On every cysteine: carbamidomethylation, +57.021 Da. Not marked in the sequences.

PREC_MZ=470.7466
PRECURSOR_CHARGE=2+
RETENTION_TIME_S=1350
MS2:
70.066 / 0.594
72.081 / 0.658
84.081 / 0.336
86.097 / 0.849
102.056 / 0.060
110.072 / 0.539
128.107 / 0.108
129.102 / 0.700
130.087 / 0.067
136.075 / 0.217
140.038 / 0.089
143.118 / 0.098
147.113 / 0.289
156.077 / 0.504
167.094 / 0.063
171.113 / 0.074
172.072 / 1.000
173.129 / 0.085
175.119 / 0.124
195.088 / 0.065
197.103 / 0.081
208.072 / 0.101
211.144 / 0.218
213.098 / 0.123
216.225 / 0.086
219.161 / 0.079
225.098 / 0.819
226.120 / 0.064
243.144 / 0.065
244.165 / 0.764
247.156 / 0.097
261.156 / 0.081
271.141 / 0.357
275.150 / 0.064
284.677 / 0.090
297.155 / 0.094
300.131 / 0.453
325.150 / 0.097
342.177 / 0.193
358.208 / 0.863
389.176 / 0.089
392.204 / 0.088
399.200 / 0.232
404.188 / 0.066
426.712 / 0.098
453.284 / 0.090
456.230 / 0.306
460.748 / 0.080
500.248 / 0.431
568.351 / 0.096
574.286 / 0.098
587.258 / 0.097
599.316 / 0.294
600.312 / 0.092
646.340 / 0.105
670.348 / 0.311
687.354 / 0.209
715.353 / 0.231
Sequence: GNVAVTVSGH 0.99
Calculated mass: 939.4774 Da
Bonds covered: 8 of 9
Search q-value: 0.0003
Species: Homo sapiens
Observed mass: 939.479 Da
Identified fragments: {"y1": 156.077, "y2": 213.098, "y3": 300.131, "y4": 399.200, "y5": 500.248, "y6": 599.316, "y7": 670.348, "b2": 172.072, "b3": 271.141, "b4": 342.177, "y2-H2O": 195.088, "b4-NH3": 325.150, "a3": 243.144, "imm V": 72.081, "imm H": 110.072}

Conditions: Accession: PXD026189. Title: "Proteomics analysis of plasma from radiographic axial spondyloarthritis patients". This sample is of Homo sapiens origin. Conditions of this sample: material: depleted plasma; treatment: adalimumab; clinical group: axial spondyloarthritis, non-responder. Proteolytic enzyme: trypsin. For these measurements the instrument was Q Exactive HF.